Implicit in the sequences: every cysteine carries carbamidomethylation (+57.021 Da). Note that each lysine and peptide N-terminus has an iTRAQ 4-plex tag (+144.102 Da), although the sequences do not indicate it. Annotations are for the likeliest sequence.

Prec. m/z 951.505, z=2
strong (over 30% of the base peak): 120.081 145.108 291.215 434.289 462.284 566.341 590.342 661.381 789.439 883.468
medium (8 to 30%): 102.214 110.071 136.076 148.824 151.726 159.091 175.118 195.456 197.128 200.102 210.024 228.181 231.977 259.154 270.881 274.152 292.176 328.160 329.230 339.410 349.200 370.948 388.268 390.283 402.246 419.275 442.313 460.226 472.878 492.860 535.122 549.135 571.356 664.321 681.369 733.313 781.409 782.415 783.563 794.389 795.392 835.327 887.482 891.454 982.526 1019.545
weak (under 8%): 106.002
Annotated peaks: 291.215 y1 +K, 419.275 y2 +Q, 566.341 y3 +F, 681.369 y4 +D, 782.415 y5 +T, 883.468 y6 +T, 982.526 y7 +V, 292.176 b1 +F, 349.200 b2 +G, 462.284 b3 +I, 590.342 b4 +Q, 661.381 b5 +A, 789.439 b6 +Q, 1019.545 b8 +MV, 402.246 y2-NH3, 434.289 a3, 200.102 internal-QA, 328.160 internal-QAQ, 460.226 internal-QMVT, 120.081 immonium F, 145.108 intact tag
Likeliest peptide: FGIQAQMVTTDFQK (secure, 99%)
Mods: only the fixed ones; Theoretical neutral mass: 1900.9961 Da; Explained intensity: 61%; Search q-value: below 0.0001; Order not shown by the fragments: none

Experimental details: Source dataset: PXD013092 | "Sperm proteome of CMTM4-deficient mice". The sample derives from Mus musculus. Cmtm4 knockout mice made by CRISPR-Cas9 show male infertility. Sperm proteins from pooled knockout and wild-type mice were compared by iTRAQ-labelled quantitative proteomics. Conditions of this sample: material: sperm; itraq mix: Cmtm4 knockout and wild type. Proteins were digested with trypsin. The mass spectrometer used for acquisition was Q Exactive.